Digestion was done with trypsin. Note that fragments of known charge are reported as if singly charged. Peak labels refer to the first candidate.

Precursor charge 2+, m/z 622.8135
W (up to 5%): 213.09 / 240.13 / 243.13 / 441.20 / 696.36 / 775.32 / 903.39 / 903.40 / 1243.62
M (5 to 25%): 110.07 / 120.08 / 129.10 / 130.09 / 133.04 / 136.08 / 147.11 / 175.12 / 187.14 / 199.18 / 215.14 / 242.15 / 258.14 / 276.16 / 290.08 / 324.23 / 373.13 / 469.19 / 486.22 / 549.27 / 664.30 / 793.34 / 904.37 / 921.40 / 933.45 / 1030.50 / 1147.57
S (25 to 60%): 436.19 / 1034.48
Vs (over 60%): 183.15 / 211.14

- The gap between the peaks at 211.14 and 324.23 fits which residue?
  A difference of 113.09 is observed; it matches leucine or isoleucine (L/I), residue mass 113.08.

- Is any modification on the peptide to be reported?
  Yes, carbamidomethylation on C8.

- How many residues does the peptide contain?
  Residues: 10.

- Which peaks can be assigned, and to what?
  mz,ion
129.10,y1-H2O
130.09,y1-NH3
133.04,immonium C(cam)
147.11,y1
183.15,a2
211.14,b2
242.15,IQ internal
258.14,y2-H2O
276.16,y2
290.08,C[+57.0215]E internal
324.23,b3
373.13,QED internal
436.19,y3
486.22,IQED internal
549.27,y4
664.30,y5
696.36,b6
793.34,y6
903.39,y7-H2O
904.37,y7-NH3
921.40,y7
1034.48,y8
1147.57,y9

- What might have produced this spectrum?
  PLIQEDLC[+57.0215]EK
Confidence: firm

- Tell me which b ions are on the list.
  b2, b3 and b6.